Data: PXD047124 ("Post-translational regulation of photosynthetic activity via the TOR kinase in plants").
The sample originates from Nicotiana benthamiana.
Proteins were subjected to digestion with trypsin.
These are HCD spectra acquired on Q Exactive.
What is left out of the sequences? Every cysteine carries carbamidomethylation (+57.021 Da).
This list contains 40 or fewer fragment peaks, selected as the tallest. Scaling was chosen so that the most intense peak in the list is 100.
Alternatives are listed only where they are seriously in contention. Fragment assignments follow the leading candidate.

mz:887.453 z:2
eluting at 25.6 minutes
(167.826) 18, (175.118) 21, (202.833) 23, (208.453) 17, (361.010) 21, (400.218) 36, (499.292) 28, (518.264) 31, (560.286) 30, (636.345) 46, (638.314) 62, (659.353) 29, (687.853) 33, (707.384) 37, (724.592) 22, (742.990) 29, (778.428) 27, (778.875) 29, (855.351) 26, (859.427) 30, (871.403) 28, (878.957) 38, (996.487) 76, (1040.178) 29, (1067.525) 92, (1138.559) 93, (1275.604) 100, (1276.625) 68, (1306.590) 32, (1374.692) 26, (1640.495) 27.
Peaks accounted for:
1275.604	y12
1138.559	y11
1067.525	y10
996.487	y9
638.314	y12^2+
636.345	b6
878.957	precursor-17^2+
707.384	b7
400.218	b4
687.853	y13^2+
859.427	y8
778.875	y15-17^2+
659.353	y6
499.292	b5
778.428	b8
1374.692	y13
175.118	y1
Proposed peptides:
#1 ISQAVHAAHAEINEAGR (firm, 99%)
Cleavages seen: 8 of 16
Source protein: Ovalbumin (SERPINB14, P01012)
Observed mass: 1772.891 Da
Residues the ladder does not order: I1-A4, A10-E11, I12-G16